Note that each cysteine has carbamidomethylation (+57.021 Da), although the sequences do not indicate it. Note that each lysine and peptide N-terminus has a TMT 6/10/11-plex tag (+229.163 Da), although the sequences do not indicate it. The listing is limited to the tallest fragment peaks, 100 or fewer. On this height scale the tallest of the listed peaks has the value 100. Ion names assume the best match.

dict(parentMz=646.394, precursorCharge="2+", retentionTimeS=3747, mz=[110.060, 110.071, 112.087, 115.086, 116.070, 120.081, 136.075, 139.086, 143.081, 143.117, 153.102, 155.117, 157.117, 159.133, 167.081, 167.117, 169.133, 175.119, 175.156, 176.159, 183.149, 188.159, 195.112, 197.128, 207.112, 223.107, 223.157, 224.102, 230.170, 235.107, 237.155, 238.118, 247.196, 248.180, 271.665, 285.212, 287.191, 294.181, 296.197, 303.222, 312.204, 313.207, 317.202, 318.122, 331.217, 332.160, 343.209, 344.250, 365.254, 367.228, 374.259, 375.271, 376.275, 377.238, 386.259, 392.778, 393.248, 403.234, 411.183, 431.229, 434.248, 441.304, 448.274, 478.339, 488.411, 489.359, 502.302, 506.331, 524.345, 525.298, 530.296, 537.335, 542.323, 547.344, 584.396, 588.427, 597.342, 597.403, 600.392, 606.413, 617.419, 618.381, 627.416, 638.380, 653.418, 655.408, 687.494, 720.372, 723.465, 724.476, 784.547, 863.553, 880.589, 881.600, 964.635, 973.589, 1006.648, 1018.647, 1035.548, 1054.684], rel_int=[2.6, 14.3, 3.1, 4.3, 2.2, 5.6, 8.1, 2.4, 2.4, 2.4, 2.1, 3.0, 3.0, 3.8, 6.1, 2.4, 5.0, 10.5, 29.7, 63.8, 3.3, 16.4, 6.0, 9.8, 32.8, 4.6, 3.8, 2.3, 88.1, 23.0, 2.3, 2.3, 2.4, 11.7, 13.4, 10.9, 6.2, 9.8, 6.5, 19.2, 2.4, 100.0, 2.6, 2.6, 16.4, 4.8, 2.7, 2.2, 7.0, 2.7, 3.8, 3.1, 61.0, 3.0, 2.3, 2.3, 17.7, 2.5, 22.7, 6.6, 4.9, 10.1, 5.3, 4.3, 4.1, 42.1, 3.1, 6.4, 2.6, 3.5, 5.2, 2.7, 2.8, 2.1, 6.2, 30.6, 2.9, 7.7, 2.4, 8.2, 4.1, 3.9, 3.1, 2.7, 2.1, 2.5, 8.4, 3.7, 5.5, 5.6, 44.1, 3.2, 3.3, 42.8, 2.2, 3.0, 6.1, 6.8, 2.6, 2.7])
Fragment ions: tag ion (230.170); int PPV (294.181); int PVV (296.197); y(4)^2 (344.250); y(1) (376.275); y(5)^2 (392.778); int PPVV (393.248); b(1) (411.183); y(6)^2 (441.304); y(2) (489.359); int PPVVI (506.331); y(3) (588.427); p-H3PO4^2 (597.403); y(4) (687.494); y(5) (784.547); y(6) (881.600)
Likeliest peptide: T[+79.9663]PPVVIK, 99%
Molecular formula: C52[13C]8H105N10[15N]2O16P
Calculated mass: 1290.7718 Da
Share of listed intensity explained: 39%
Protein: Synapse-associated protein 1 (SYAP1, Q96A49)
Residues: 248-254
Order not shown by the fragments: none

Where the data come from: The sample was obtained from Homo sapiens. Sample details: strain: KKU-100; material: biliary tract cancer cells; extract: IMAC phosphopeptide enrichment. Enzyme used for proteolysis: trypsin. MS instrument: Q Exactive.